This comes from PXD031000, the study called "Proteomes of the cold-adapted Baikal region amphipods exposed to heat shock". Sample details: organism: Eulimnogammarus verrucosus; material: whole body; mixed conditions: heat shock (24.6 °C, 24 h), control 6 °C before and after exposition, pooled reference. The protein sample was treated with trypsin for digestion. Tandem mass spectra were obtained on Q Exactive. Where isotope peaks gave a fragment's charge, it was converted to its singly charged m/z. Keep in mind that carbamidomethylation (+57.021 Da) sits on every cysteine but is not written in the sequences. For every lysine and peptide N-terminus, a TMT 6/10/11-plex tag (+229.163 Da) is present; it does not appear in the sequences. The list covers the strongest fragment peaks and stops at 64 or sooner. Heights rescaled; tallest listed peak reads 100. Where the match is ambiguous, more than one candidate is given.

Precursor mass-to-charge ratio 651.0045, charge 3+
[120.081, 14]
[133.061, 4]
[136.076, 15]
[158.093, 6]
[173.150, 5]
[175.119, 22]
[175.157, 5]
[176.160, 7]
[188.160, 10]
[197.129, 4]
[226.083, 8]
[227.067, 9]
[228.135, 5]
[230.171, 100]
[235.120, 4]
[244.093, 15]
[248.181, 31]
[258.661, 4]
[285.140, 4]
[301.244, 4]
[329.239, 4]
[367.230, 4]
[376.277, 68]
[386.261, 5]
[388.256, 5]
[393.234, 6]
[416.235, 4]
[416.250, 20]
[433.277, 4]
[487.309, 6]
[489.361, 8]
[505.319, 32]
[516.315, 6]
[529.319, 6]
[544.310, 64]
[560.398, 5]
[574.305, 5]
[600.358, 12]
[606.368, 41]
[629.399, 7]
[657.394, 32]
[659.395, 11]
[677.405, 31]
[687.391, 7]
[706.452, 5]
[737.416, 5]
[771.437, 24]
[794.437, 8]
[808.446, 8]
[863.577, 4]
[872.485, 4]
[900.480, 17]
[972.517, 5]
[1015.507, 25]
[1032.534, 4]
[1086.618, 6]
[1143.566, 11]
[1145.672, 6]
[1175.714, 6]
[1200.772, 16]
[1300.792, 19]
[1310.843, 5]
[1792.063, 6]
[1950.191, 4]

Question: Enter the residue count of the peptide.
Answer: Peptide length = 12 residues.

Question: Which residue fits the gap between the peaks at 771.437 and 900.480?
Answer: Gap of 129.043 observed, consistent with residue mass 129.043 for glutamate (E).

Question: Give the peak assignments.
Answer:
  376.277 y1
  505.319 y2
  606.368 y3
  677.405 y4
  808.446 y5
  416.250 b1
  544.310 b2
  657.394 b3
  771.437 b4
  900.480 b5
  1015.507 b6
  1143.566 b7
  487.309 y2-18
  659.395 y4-18
  388.256 a1
  516.315 a2
  629.399 a3
  872.485 a5
  226.083 internal NE-18
  228.135 internal LN
  244.093 internal NE
  230.171 intact tag

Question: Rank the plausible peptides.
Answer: WQLNEDQMATEK
Chance of being right: 99%
Close rivals: nothing close